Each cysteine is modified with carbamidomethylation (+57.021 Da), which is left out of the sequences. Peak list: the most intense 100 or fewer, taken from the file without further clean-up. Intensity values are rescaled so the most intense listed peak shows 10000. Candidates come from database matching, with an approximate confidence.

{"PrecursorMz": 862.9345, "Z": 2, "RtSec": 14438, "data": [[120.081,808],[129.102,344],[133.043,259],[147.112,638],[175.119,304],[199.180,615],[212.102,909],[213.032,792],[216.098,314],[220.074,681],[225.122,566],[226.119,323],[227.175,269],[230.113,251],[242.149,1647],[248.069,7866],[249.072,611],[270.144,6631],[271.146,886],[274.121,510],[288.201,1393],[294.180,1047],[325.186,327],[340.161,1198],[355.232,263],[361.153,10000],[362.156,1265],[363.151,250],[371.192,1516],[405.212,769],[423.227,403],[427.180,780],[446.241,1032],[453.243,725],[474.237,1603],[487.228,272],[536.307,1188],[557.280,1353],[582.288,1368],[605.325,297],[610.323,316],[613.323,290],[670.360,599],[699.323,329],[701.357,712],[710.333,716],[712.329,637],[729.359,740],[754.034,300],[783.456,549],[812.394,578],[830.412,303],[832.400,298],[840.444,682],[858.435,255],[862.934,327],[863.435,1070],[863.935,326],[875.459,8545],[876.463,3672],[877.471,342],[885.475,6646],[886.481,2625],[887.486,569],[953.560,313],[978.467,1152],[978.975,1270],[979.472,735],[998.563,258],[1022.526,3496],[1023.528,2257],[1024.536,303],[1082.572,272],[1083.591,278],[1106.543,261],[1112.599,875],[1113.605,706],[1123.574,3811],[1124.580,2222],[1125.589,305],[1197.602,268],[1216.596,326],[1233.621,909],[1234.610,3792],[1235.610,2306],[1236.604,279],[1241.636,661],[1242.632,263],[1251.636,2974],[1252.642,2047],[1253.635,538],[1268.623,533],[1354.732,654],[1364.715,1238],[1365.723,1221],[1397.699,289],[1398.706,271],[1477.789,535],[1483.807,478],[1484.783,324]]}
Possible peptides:
- SCLIQTFPNQLEFK (prob. 0.99)
Mods: only the fixed ones | Elemental formula: C78H121N19O23S | Precursor error: -3.4 ppm | Share of listed intensity explained: 66%
Peaks accounted for: 147.112 -> y1, 294.180 -> y2, 423.227 -> y3, 536.307 -> y4, 875.459 -> y7, 1022.526 -> y8, 1123.574 -> y9, 1251.636 -> y10, 1364.715 -> y11, 1477.789 -> y12, 248.069 -> b2, 361.153 -> b3, 474.237 -> b4, 129.102 -> y1-H2O, 405.212 -> y3-H2O, 858.435 -> y7-NH3, 1106.543 -> y9-NH3, 1233.621 -> y10-H2O, 1234.610 -> y10-NH3, 832.400 -> b7-H2O, 220.074 -> a2, 446.241 -> a4, 862.934 -> precursor^2+, 199.180 -> int LI-CO, 212.102 -> int PN, 227.175 -> int LI, 230.113 -> int QT, 242.149 -> int IQ, 274.121 -> int CL, 340.161 -> int PNQ, 355.232 -> int LIQ, 371.192 -> int QLE, 453.243 -> int PNQL, 487.228 -> int FPNQ, 582.288 -> int PNQLE, 729.359 -> int PNQLEF, 120.081 -> F immonium, 133.043 -> C(cam) immonium, 249.072 -> b2 isotope, 362.156 -> b3 isotope, 876.463 -> y7 isotope, 877.471 -> y7 2nd isotope, 1023.528 -> y8 isotope, 1024.536 -> y8 2nd isotope, 1124.580 -> y9 isotope, 1125.589 -> y9 2nd isotope, 1235.610 -> y10-NH3 isotope, 1236.604 -> y10-NH3 2nd isotope, 1252.642 -> y10 isotope, 1253.635 -> y10 2nd isotope, 1365.723 -> y11 isotope

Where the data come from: The sample was taken from Homo sapiens. Sample conditions: strain: K562; treatment: none (nuclear proteome); extract: nuclear extract, FASP digest; method: label-free, SAX fractionation; fraction: SAX pH 11. The data were collected using HCD fragmentation.